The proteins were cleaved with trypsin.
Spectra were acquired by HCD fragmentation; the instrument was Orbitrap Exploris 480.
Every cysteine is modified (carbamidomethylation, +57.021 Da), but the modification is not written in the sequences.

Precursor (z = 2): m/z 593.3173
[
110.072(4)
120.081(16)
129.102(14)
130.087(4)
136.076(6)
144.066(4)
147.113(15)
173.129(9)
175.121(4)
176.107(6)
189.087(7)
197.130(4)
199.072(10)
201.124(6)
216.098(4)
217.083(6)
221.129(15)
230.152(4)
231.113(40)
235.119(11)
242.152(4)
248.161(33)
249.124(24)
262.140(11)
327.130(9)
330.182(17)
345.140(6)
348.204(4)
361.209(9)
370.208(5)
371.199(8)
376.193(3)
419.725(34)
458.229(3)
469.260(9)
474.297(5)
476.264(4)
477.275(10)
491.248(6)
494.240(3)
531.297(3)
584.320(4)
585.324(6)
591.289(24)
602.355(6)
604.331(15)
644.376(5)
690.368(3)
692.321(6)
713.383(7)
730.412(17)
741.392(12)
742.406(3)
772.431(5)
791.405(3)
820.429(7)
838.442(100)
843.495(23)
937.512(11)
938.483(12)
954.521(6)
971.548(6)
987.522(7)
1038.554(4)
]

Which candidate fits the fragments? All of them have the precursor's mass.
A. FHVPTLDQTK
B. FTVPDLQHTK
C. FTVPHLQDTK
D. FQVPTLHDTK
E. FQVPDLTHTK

C

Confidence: 0.99
Identified fragments: immonium H 110.072, immonium F 120.081, y1-H2O 129.102, y1-NH3 130.087, y1 147.113, internal-TV-CO 173.129, internal-DT-CO 189.087, internal-VP 197.130, internal-DT-H2O 199.072, internal-TV 201.124, internal-DT 217.083, a2 221.129, y2-H2O 230.152, b2-H2O 231.113, internal-PH 235.119, internal-LQ 242.152, y2 248.161, b2 249.124, internal-QDT-H2O 327.130, b3-H2O 330.182, internal-QDT 345.140, internal-PHL 348.204, y6(2+) 371.199, y7(2+) 419.725, internal-LQDT 458.229, y8(2+) 469.260, internal-PHLQ 476.264, y4 491.248, internal-HLQD 494.240, internal-PHLQD 591.289, y5 604.331, y6 741.392, y7-H2O 820.429, y7 838.442, y8 937.512, b8 938.483, y9 1038.554